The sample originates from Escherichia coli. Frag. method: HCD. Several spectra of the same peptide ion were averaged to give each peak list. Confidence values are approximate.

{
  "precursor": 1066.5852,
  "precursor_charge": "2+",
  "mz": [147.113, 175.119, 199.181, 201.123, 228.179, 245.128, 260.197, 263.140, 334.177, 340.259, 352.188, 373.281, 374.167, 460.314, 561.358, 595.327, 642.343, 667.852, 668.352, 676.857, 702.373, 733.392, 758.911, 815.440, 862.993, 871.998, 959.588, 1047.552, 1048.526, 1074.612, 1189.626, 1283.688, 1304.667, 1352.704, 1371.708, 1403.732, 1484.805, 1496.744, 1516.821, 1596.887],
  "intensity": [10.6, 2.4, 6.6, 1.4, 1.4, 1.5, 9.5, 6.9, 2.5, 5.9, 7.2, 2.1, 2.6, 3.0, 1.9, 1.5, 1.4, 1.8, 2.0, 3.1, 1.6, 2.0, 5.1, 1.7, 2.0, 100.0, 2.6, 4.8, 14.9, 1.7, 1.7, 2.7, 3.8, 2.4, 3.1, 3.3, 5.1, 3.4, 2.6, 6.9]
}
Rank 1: M(+15.99)NKILLVDDDRELTSLLK [0.99]
Elemental formula: C92H162N24O31S; Calculated monoisotopic mass: 2131.1559 Da; Matched intensity: 65%; Backbone bonds with an ion: 12 of 17; Protein: Transcriptional regulatory protein CpxR (cpxR, P0AE88); Protein positions: 1-18
Annotated peaks: 147.113 = y1, 201.123 = int SL, 260.197 = y2, 340.259 = int ILL, 373.281 = y3, 460.314 = y4, 561.358 = y5, 595.327 = y10++, 702.373 = y12++, 758.911 = y13++, 862.993 = y15-H2O++, 871.998 = y15++, 959.588 = y8, 1074.612 = y9, 1189.626 = y10, 1304.667 = y11, 1403.732 = y12, 1516.821 = y13